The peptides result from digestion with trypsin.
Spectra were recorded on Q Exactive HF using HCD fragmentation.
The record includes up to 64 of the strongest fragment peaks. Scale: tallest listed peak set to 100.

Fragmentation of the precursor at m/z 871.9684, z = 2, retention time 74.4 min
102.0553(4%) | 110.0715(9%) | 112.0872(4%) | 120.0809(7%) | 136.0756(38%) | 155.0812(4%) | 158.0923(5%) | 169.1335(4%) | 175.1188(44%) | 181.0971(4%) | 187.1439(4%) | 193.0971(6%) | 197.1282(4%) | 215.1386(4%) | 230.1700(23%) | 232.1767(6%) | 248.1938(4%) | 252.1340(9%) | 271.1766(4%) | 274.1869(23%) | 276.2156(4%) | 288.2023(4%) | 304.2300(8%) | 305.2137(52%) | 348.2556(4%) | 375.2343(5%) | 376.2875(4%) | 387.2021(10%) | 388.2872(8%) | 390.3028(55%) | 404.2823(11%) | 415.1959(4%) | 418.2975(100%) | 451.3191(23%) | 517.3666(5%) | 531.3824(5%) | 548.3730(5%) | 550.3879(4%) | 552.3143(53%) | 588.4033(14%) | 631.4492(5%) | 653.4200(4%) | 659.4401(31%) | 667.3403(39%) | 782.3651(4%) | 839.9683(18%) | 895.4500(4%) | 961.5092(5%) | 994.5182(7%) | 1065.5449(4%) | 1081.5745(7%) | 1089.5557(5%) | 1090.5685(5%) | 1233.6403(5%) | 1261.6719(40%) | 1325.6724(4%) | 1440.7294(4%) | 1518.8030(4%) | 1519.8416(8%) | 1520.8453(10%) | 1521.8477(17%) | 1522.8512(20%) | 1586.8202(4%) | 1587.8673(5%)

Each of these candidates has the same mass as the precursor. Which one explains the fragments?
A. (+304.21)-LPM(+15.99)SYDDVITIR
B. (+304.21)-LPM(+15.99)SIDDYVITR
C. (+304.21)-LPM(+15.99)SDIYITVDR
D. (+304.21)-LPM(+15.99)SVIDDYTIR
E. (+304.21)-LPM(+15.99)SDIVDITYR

Select D ((+304.21)-LPM(+15.99)SVIDDYTIR). Matched b and y ions stand at 4 for A, 3 for B, 3 for C, 8 for D and 5 for E.

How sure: 99%
Identified fragments: 175.1188 y1; 288.2023 y2; 552.3143 y4; 667.3403 y5; 782.3651 y6; 895.4500 y7; 994.5182 y8; 418.2975 b1; 158.0923 y1-NH3; 271.1766 y2-NH3; 390.3028 a1; 839.9683 parent-CH4SO^2; 187.1439 int(TI-CO); 197.1282 int(TI-H2O); 215.1386 int(TI); 112.0872 imm R-NH3; 136.0756 imm Y; 305.2137 whole tag
Probably mixed in: (+304.21)-LIGAPPGYVGYEEGGQLTETVR/3 at m/z 870.80, with 274.1869 y2; 375.2343 y3; 531.3824 b2; 588.4033 b3; 659.4401 b4; 1089.5557 y10